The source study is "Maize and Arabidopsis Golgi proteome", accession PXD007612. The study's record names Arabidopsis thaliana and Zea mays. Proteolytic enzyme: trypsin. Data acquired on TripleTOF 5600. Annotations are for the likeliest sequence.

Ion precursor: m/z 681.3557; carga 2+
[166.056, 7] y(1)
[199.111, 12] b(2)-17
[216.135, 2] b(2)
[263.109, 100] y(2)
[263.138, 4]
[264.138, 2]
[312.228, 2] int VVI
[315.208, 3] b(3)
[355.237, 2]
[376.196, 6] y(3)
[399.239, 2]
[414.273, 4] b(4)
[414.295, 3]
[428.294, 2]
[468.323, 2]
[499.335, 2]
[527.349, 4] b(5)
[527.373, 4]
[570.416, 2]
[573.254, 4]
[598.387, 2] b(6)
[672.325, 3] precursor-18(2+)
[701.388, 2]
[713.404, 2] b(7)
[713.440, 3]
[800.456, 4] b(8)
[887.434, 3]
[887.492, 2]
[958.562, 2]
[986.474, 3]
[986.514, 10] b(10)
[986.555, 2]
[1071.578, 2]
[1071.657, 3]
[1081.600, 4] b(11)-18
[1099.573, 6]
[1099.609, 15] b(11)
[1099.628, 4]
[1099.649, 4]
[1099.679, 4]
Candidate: SKVVIADSGELPM(ox) (prob. 99%)
Mods: oxidation on M13 | Molecular formula: C58H100N14O21S | Precursor mass error: +4.4 ppm | Bond coverage: 10 of 12 | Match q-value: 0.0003